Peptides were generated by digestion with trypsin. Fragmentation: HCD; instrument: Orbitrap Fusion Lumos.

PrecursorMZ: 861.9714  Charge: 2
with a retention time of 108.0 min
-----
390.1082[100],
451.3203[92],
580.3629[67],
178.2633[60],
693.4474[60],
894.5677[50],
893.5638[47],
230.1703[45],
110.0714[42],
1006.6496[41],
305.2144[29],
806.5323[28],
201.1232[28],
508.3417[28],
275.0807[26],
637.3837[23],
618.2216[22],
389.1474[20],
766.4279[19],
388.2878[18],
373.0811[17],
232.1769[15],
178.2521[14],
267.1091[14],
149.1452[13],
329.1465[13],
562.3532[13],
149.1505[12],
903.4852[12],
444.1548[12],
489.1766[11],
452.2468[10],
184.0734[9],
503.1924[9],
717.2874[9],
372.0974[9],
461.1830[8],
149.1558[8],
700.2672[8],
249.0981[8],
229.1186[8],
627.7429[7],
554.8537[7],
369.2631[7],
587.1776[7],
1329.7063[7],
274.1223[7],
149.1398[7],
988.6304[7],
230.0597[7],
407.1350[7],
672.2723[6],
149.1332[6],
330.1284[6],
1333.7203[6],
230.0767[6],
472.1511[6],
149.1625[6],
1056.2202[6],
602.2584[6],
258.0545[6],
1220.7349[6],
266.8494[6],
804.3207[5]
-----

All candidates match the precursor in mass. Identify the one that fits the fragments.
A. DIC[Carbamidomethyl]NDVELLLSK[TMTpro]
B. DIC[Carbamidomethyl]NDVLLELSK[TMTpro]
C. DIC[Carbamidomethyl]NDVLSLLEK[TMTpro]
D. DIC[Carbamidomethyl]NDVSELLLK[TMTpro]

The answer is C, DIC[Carbamidomethyl]NDVLSLLEK[TMTpro]. Matches (b and y ions) = 8 for A, 9 for B, 12 for C and 9 for D.

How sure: near certain, 99%
Ion assignments:
390.1082  int. C[Carbamidomethyl]ND
451.3203  y1
580.3629  y2
693.4474  y3
894.5677  y5 M+1
893.5638  y5
1006.6496  y6
305.2144  cleaved tag
806.5323  y4
201.1232  a2
618.2216  b5
389.1474  b3
329.1465  int. NDV
562.3532  y2-H2O
489.1766  int. C[Carbamidomethyl]NDV
503.1924  b4
717.2874  b6
700.2672  b6-NH3
229.1186  b2
988.6304  y6-H2O
1220.7349  y8